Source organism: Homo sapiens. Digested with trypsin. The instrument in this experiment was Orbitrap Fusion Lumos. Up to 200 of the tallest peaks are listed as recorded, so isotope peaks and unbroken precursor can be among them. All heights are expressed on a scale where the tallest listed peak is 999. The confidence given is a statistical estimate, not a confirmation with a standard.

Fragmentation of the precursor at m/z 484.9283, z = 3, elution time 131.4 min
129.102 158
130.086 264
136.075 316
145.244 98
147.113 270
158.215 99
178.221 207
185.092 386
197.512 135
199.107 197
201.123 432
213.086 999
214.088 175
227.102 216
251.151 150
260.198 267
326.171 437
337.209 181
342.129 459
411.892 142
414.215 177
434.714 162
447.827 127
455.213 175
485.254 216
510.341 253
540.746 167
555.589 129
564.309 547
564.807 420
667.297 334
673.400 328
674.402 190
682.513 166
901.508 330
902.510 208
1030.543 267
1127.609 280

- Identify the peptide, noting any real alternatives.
  PDLPEDLYHLIK - almost certain, 99%

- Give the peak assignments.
  213.086: b2; 564.309: y9^2+; 342.129: internal PED; 326.171: b3; 564.807: y9^2+ iso1; 185.092: a2; 667.297: b6; 901.508: y7; 673.400: y5; 136.075: Imm-Y; 1127.609: y9; 147.113: y1; 1030.543: y8; 260.198: y2; 130.086: y1-17; 510.341: y4; 227.102: internal PE; 902.510: y7 iso1; 199.107: internal PE-28; 674.402: y5 iso1; 337.209: y5^2+; 414.215: internal LYH; 455.213: internal DLPE; 214.088: b2 iso1; 540.746: b9^2+; 129.102: y1-18; 251.151: internal HL

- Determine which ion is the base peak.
  m/z 213.086 is identified as b2, representing the first 2 residues (PD), charge 1+.

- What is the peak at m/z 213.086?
  The m/z 213.086 peak is b2, meaning the first 2 residues (PD), charge 1+.

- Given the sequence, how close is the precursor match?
  By calculation the m/z is 484.9293, which means an error of -2.0 ppm.